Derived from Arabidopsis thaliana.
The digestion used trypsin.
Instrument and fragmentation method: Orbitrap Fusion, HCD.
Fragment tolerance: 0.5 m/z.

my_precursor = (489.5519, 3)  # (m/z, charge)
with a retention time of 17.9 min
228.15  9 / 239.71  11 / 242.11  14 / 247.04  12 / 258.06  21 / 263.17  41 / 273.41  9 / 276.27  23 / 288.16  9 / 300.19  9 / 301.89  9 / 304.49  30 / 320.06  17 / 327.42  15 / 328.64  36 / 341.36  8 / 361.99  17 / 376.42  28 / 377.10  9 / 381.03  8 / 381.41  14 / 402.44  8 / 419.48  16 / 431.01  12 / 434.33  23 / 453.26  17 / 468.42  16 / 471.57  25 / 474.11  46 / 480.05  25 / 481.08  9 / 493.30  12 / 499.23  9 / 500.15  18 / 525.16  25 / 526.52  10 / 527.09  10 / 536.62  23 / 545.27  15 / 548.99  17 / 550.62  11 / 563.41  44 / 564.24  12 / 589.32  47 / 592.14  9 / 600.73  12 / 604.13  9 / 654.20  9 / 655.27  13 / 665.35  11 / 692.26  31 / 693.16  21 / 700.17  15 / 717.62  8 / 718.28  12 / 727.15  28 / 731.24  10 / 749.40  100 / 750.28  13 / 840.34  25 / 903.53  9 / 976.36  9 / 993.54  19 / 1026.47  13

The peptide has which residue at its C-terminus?
The residue is lysine (K).

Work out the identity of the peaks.
y2 = 276.27, y3 = 377.10, y4 = 434.33, y5 = 563.41, y6 = 692.26, y7 = 749.40, y9 = 993.54, b2 = 228.15, b3 = 327.42, b4 = 474.11, b5 = 589.32, b6 = 718.28, y5 isotope = 564.24, y7 isotope = 750.28

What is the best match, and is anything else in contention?
ARVM[+15.9949]DEGEEGTEK
P(correct): 0.99
Lower-ranked matches: none in contention

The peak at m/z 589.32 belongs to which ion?
m/z 589.32 corresponds to b5, i.e. the first 5 residues (ARVMD), charge 1+.

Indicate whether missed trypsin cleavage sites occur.
1; cleavage was missed after R2.